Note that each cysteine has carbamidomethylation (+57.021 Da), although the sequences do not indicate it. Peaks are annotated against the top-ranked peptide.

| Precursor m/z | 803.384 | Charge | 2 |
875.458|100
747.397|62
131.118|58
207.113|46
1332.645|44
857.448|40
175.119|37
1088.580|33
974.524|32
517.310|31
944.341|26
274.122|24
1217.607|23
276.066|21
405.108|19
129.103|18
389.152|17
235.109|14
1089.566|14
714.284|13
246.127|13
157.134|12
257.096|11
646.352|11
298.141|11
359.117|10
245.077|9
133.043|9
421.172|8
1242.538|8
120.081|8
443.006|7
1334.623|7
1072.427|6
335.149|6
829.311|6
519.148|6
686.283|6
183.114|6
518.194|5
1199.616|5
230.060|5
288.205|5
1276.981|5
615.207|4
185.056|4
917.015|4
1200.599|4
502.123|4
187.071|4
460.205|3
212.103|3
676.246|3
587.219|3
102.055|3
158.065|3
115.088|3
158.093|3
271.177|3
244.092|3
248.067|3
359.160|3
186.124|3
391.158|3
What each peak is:
y1: 175.12
y2: 288.21
y4: 517.31
y5: 646.35
y6: 747.40
y7: 875.46
y8: 974.52
y9: 1088.58
y10: 1217.61
y11: 1332.65
b2: 274.12
b3: 389.15
b4: 518.19
y1-NH3: 158.09
y2-NH3: 271.18
y7-H2O: 857.45
y10-H2O: 1199.62
y10-NH3: 1200.60
b5-NH3: 615.21
b6-NH3: 714.28
b9-NH3: 1072.43
a2: 246.13
int(EN): 244.09
int(DE): 245.08
int(CD): 276.07
int(DEN): 359.12
int(QTE): 359.16
int(CDE): 405.11
int(QTET): 460.21
int(CDEN): 519.15
imm(E): 102.06
imm(C(cam)): 133.04
Sequence: LCDENVQTETQLR
Certainty: 99%
Share of listed intensity explained: 65%
Residues whose order the peaks leave open: L1-C2, T10-Q11
Looks chimeric with: SFEGIKDDSYECR [z=2] - b2 235.11, y2 335.15, b4 421.17, y6 829.31, y7 944.34, y10 1242.54

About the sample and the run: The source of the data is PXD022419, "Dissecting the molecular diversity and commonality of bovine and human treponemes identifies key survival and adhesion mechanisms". Conditions of this sample: material: cell pellet. The protein sample was treated with trypsin for digestion. Spectra from Q Exactive.